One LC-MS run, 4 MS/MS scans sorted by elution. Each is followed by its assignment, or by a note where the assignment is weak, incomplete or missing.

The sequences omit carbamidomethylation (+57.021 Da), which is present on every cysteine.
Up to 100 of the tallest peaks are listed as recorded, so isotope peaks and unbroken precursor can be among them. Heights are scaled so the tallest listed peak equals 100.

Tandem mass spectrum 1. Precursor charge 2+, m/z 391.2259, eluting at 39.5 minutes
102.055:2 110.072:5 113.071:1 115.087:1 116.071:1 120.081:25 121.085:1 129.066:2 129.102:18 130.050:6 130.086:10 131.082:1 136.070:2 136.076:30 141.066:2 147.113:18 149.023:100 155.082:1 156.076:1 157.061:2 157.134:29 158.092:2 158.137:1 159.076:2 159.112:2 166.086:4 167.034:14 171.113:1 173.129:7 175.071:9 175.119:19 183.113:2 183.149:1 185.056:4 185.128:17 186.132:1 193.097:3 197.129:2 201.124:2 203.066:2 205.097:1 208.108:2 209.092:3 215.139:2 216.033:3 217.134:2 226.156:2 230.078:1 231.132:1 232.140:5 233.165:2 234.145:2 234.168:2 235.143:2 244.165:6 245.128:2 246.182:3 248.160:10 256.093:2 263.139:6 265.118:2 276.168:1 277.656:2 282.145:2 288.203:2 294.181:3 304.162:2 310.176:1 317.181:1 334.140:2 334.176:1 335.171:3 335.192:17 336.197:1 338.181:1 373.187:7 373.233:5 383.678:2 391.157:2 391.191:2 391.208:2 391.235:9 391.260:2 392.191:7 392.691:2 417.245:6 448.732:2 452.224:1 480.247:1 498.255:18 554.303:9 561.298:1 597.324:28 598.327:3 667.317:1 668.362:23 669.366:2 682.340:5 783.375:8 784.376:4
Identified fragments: 129.102 = y1-18; 130.086 = y1-17; 136.076 = Imm-Y; 147.113 = y1; 157.134 = a2; 158.137 = a2+i; 185.128 = b2; 186.132 = b2+i; 231.132 = y2-17; 248.160 = y2; 317.181 = y3-18; 334.176 = internal-AVY; 335.192 = y3; 336.197 = y3+i; 480.247 = y4-18; 498.255 = y4; 597.324 = y5; 598.327 = y5+i; 668.362 = y6; 669.366 = y6+i
First choice: LAVYSTK, 98%
Chemical formula: C36H60N8O11
Theoretical neutral mass: 780.4382 Da
Share of listed intensity explained: 38%

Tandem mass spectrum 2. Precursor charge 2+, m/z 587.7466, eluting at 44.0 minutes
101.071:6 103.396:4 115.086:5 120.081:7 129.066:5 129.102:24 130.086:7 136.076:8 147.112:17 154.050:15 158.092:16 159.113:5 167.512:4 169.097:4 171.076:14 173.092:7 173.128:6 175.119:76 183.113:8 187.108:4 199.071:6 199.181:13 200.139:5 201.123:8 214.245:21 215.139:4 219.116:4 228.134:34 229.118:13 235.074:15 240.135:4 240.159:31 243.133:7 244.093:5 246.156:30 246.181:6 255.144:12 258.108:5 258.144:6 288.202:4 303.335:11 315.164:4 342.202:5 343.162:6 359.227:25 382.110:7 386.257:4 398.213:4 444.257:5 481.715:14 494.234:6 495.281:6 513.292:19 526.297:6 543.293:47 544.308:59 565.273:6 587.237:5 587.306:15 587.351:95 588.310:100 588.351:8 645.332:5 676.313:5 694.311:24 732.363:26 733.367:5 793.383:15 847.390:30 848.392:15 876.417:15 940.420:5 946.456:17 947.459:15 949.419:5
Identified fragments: 120.081 = Imm-F; 158.092 = y1-17; 171.076 = b2-64; 175.119 = y1; 235.074 = b2; 258.108 = internal-EAG; 382.110 = b3; 494.234 = y4; 565.273 = y5; 694.311 = y6; 793.383 = y7; 876.417 = y8-64; 940.420 = y8
First choice: SM(+15.99)M(+15.99)VEAGFDR, 90%
Chemical formula: C47H75N13O18S2
Theoretical neutral mass: 1173.4794 Da
Share of listed intensity explained: 19%

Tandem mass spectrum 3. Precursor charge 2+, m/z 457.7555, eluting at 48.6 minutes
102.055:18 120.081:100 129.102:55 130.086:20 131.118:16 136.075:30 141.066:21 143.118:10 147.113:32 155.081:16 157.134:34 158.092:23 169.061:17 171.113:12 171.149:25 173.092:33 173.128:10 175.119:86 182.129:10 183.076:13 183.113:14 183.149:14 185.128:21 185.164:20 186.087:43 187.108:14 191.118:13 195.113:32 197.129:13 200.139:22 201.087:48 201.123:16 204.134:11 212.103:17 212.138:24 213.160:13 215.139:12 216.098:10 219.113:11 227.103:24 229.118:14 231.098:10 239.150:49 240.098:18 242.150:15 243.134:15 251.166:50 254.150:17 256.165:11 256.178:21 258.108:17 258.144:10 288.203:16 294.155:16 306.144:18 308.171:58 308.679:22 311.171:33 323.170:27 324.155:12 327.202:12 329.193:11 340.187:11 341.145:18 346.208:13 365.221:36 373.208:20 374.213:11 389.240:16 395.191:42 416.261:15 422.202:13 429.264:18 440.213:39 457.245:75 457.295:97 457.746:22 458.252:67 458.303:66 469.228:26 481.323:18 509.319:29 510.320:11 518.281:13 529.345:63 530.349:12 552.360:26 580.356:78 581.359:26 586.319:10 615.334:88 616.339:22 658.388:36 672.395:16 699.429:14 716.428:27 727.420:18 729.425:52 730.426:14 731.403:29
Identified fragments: 102.055 = Imm-E; 158.092 = a2; 169.061 = b2-17; 175.119 = y1; 186.087 = b2; 240.098 = b3-17; 288.203 = y2; 416.261 = y3; 529.345 = y4; 530.349 = y4+i; 658.388 = y5; 729.425 = y6; 730.426 = y6+i
First choice: ANAELQLR, 95%
Chemical formula: C38H67N13O13
Theoretical neutral mass: 913.4981 Da
Share of listed intensity explained: 16%

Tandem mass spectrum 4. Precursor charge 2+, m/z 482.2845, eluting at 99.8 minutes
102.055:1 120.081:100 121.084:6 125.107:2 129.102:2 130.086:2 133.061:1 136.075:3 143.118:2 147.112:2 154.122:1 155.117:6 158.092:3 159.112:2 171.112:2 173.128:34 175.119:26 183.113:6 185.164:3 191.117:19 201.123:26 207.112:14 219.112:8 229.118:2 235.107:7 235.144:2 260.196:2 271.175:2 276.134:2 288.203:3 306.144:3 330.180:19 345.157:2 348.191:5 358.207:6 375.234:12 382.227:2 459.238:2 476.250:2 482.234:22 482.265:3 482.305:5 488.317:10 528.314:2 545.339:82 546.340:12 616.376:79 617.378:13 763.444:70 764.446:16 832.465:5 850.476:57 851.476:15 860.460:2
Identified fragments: no ion series assigned
First choice: none found

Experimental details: Digestion protease: trypsin. The mass spectrometer used for acquisition was Q Exactive HF.